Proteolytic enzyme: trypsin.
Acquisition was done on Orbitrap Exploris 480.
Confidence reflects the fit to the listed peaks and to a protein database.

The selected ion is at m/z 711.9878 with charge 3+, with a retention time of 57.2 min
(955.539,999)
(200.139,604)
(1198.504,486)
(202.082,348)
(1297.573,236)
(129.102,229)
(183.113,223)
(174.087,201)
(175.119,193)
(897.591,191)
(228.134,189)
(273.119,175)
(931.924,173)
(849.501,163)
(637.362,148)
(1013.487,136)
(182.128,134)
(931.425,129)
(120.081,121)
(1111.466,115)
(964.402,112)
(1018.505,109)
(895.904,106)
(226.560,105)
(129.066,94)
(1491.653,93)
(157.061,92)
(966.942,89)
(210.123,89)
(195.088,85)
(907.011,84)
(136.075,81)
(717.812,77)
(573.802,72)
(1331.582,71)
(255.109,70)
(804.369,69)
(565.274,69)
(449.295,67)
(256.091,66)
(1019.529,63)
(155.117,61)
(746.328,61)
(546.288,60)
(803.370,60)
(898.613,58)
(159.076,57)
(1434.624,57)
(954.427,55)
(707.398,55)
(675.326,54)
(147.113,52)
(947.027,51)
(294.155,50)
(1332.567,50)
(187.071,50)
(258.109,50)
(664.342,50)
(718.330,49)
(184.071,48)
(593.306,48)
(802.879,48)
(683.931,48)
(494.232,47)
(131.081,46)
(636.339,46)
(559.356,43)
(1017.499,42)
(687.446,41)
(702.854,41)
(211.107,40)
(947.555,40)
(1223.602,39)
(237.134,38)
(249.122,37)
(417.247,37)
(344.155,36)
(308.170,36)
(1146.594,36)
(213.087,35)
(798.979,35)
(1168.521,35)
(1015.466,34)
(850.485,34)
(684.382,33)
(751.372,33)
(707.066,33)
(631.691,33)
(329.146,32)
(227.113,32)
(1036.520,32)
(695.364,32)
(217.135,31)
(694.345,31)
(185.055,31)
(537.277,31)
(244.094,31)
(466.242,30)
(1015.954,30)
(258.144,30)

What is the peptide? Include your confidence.
NSAAGEIGHVSFC[Carbamidomethyl]EEELER - confident, 99%

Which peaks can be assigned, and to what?
y9 1198.504
b2 202.082
y10 1297.573
a2 174.087
y1 175.119
b3 273.119
y16++ isotope 931.924
y16++ 931.425
imm. F 120.081
y8 1111.466
y7 964.402
y15++ 895.904
y12 1491.653
y17++ 966.942
y11++ 717.812
b3-H2O 255.109
y6 804.369
b3-NH3 256.091
y12++ 746.328
y4 546.288
y11 1434.624
y5 675.326
GHV internal 294.155
AGE internal 258.109
b2-H2O 184.071
y13++ 802.879
y3 417.247
b4 344.155
IGH internal 308.170
AAGE internal 329.146
b2-NH3 185.055

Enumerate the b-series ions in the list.
b2, b3 and b4.

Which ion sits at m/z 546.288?
At m/z 546.288 the ion is y4, which denotes the last 4 residues (ELER), charge 1+.